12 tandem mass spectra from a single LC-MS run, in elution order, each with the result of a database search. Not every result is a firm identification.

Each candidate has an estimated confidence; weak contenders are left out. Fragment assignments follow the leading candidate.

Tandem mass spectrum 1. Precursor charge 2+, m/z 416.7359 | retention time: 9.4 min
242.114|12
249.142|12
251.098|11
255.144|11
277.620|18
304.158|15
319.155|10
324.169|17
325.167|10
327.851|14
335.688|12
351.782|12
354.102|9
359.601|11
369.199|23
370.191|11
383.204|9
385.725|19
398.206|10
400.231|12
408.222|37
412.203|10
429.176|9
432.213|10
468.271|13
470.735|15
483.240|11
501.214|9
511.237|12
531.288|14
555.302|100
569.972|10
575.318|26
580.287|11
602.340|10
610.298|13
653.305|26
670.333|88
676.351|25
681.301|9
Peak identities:
* 304.158 = y2
* 575.318 = y5
* 676.351 = y6
* 408.222 = p-NH3++
Top hit: RTGTIER
Confidence: 45%

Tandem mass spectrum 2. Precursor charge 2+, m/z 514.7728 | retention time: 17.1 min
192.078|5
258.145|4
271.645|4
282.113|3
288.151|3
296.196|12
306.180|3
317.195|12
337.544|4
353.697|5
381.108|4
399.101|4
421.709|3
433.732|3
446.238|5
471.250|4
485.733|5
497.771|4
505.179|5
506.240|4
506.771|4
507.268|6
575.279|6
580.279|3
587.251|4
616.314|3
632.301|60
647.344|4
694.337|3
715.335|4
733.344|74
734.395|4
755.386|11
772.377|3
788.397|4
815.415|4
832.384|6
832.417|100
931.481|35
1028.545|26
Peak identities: no assignments
Top hit: unknown

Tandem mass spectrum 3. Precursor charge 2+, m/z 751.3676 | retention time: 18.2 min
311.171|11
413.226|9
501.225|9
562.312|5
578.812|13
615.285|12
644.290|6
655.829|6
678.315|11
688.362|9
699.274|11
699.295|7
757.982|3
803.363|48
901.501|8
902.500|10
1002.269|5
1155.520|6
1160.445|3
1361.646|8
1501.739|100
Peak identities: no assignments
Top hit: no peptide assigned

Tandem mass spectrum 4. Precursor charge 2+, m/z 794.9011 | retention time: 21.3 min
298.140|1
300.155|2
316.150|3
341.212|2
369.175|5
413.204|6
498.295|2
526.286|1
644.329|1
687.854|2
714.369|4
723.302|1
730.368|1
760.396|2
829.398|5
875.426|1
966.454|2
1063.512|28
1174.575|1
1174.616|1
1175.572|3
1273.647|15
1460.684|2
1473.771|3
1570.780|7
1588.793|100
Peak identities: no assignments
Top hit: none found

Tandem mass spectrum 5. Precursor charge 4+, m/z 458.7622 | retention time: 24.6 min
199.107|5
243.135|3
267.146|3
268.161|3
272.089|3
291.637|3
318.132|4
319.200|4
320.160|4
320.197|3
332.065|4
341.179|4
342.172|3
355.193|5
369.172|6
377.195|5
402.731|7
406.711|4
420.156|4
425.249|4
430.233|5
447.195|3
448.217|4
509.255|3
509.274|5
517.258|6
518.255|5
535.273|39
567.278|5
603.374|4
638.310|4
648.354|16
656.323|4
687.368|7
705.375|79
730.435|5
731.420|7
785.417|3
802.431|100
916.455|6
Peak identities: no assignments
Top hit: none found
Some peaks fit a peptide that may have been co-isolated: LPGISETAK, charge 2, m/z 458.26; its peaks: y3 319.200, y5 535.273, y6 648.354, y7 705.375, y8 802.431

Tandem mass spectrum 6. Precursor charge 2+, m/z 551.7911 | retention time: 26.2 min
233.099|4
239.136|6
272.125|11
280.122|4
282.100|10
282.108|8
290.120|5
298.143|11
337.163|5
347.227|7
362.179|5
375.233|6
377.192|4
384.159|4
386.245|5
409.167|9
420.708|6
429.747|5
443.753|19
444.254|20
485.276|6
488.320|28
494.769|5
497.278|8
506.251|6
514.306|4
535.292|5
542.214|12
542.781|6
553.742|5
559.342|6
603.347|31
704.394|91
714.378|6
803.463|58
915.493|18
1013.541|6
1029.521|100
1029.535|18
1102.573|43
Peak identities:
* 704.394 = y8
* 803.463 = y9
* 282.108 = b3-H2O
* 272.125 = a3
* 542.781 = p-H2O++
* 1102.573 = p
Top hit: SPDVASAVASAK
Confidence: 50%

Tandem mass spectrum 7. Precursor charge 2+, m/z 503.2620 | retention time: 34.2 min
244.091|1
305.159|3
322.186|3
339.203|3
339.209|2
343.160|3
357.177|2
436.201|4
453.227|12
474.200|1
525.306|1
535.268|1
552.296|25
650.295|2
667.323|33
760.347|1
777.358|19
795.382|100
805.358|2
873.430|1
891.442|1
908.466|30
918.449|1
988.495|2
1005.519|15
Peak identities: no assignments
Top hit: no peptide assigned

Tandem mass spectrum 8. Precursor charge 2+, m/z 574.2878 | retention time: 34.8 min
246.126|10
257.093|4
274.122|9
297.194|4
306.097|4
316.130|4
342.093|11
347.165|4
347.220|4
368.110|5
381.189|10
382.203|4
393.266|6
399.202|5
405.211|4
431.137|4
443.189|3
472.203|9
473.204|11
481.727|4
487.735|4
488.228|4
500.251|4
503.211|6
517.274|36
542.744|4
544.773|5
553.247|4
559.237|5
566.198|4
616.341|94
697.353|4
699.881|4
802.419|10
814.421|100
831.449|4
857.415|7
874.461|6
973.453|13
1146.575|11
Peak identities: no assignments
Top hit: no peptide assigned

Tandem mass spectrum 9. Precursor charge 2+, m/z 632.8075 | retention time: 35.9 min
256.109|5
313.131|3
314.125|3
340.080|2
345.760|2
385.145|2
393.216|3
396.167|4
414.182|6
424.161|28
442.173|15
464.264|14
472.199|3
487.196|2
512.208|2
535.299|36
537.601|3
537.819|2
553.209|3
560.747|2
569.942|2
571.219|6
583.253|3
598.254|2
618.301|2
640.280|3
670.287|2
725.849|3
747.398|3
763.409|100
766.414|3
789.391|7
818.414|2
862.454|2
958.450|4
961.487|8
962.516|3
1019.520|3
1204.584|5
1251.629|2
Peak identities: no assignments
Top hit: no peptide assigned

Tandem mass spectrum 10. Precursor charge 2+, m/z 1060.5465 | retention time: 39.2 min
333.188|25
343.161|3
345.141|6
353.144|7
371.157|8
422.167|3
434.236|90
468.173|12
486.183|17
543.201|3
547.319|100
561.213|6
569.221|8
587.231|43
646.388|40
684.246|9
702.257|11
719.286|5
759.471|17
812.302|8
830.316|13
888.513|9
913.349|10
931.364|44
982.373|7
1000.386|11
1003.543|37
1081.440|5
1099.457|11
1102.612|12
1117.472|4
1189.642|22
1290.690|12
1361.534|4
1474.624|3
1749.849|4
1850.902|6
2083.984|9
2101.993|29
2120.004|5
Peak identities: no assignments
Top hit: unknown

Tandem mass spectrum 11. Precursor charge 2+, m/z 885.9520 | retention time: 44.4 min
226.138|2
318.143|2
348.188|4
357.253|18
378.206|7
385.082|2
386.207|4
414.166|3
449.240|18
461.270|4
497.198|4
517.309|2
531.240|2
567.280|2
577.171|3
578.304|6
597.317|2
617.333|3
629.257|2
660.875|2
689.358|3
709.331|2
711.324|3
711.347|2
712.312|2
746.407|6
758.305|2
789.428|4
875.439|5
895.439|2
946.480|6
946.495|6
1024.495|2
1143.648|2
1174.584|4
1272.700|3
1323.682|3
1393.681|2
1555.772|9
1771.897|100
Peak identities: no assignments
Top hit: no peptide assigned
Some peaks fit a peptide that may have been co-isolated: TIYAFDLAEDGLLSNK, charge 2, m/z 885.45; its peaks: y3 348.188, b4 449.240, y4 461.270, y7 746.407, y9 946.480, b9 1024.495, y14 1555.772

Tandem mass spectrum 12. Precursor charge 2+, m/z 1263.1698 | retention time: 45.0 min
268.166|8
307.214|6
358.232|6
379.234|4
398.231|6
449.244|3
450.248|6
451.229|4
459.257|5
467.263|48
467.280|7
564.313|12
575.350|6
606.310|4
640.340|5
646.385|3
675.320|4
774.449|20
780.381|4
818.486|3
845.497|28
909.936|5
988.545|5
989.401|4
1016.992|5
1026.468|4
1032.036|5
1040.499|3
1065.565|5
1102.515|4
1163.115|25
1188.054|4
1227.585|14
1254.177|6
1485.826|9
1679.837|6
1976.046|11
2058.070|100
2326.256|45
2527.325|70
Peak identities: no assignments
Top hit: not identified
Some peaks fit a peptide that may have been co-isolated: AQPVAPPIAPGVTVWPYSSFGPTGK, charge 2, m/z 1262.67; its peaks: y5 459.257, b5 467.263, b6 564.313, b8 774.449, y10 1040.499, y16 1679.837, y20 2058.070

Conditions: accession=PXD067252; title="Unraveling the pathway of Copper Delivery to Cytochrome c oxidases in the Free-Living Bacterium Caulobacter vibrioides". The sample analysed here came from Caulobacter vibrioides NA1000. Sample conditions: strain: NA1000; material: whole cells. Proteolytic enzyme: trypsin. Which instrument? timsTOF Pro.